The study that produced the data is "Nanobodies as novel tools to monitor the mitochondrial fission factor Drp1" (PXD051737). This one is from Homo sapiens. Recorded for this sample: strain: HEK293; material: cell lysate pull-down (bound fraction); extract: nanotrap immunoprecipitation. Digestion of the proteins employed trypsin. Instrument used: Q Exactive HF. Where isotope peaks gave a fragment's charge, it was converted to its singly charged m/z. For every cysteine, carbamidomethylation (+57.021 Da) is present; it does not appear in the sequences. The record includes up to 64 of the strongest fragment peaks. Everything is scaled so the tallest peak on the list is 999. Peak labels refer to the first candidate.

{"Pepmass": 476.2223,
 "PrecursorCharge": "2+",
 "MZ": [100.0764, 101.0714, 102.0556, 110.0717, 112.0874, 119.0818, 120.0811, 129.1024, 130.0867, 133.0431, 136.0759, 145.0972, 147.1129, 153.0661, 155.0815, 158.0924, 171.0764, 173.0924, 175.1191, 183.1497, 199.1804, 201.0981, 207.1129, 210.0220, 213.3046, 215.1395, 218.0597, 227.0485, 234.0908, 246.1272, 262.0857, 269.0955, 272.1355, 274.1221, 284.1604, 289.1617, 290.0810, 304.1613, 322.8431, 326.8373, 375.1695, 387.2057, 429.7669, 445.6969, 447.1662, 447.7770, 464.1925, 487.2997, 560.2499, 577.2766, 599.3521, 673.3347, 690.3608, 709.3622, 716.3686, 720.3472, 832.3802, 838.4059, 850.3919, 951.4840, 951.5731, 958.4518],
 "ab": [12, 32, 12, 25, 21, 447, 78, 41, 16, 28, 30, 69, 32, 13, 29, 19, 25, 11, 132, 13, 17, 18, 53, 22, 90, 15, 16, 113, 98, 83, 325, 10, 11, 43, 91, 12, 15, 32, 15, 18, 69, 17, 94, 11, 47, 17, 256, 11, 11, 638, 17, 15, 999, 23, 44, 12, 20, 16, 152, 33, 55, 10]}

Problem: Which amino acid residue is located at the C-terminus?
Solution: R = arginine.

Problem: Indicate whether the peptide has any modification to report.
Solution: Nope.

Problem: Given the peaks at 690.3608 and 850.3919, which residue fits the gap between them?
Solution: The spacing comes out at 160.0311. That corresponds to cysteine (C) with carbamidomethylation, residue mass 160.0306.

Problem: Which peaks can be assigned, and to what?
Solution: [(175.12, "y1 +R"), (304.16, "y2 +E"), (464.19, "y3 +C"), (577.28, "y4 +I"), (690.36, "y5 +L"), (850.39, "y6 +C"), (262.09, "b2 +TC"), (375.17, "b3 +L"), (158.09, "y1-NH3"), (447.17, "y3-NH3"), (560.25, "y4-NH3"), (673.33, "y5-NH3"), (832.38, "y6-H2O"), (234.09, "a2"), (246.13, "internal-CL-CO"), (274.12, "internal-CL"), (290.08, "internal-CE"), (387.21, "internal-CLI"), (102.06, "immonium E"), (112.09, "immonium R-NH3"), (133.04, "immonium C(cam)")]

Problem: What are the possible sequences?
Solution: TCLICER
Confidence: 99%

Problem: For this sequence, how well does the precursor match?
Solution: The mass error is -1.4 ppm, as the calculated m/z is 476.2230.

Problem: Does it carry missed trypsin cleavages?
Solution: No.

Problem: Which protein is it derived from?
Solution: Alpha-ketoglutarate-dependent dioxygenase alkB homolog 4 (ALKBH4, Q9NXW9), residues 22 to 28.